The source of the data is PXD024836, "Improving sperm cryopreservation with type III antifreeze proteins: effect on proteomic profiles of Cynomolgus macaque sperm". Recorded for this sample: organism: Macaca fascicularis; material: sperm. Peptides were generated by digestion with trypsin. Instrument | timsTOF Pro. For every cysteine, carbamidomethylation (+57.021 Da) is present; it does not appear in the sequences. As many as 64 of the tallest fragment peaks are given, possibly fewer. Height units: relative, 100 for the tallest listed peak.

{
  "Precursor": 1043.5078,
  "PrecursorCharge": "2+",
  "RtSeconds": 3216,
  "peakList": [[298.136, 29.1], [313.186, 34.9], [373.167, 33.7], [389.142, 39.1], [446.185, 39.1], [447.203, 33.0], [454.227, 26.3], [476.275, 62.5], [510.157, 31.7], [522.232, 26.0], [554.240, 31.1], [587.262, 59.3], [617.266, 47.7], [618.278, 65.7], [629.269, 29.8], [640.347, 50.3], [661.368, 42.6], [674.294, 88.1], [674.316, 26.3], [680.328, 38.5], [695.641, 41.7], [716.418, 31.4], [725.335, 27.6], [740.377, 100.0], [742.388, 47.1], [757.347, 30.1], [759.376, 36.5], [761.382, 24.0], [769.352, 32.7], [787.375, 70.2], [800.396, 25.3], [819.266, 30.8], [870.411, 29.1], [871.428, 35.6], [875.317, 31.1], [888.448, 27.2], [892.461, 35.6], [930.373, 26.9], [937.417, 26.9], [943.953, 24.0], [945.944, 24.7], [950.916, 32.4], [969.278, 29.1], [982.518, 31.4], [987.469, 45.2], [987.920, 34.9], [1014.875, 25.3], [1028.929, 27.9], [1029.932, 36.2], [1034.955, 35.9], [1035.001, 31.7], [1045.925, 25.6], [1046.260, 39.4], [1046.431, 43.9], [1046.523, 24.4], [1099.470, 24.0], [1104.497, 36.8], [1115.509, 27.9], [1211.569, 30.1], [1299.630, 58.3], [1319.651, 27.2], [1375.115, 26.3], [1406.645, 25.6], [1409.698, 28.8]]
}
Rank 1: LSDTAEGITSEQ[Deamidated]ITYTLSR
How sure: leaning, 70%
Alternatives: none in contention
Precursor neutral mass: 2085.001 Da
Fragment matches: b3-18 298.14, y4 476.28, b6 617.27, b7 674.29, y6 740.38, b8-18 769.35, b8 787.38, b9-18 870.41, y8 982.52, precursor-17^2 1035.00, b11 1104.50, y11 1299.63